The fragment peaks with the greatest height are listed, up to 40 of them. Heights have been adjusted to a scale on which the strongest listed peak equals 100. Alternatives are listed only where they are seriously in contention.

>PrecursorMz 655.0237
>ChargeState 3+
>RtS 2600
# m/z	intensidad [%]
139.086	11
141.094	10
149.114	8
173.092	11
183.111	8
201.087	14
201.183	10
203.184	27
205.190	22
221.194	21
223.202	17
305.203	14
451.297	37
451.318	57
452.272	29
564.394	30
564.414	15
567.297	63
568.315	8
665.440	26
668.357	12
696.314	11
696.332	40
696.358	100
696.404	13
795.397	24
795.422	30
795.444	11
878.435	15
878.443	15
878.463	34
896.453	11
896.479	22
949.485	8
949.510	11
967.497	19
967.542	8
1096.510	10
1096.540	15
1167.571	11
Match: (+304.21)-FDEVTAEAMTLK(+304.21)
Confidence in the match: 0.99
Molecular formula: C73[13C]14H143N19[15N]2O27S; Explained intensity: 56%; Backbone bonds with an ion: 11 of 11; Protein: Titin (TTN, A0ABI8A553); Organism: Felis catus; Precursor neutral mass: 1962.049 Da; Order not fixed by the main ion series: none
Peak labels: {"internal-TA": 173.092, "internal-AE": 201.087, "y1": 451.318, "b1": 452.272, "y2": 564.394, "b2": 567.297, "y3": 665.440, "a3": 668.357, "b3": 696.358, "b4": 795.422, "b5-18": 878.463, "b5": 896.479, "b6-18": 949.485, "b6": 967.497, "b7": 1096.540, "b8": 1167.571}

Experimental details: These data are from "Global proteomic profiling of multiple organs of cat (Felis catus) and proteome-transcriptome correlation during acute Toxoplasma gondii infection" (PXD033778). Taxon: Felis catus. Sample details: time: 7 days post-infection. The protein sample was treated with trypsin for digestion. Recorded on TripleTOF 5600.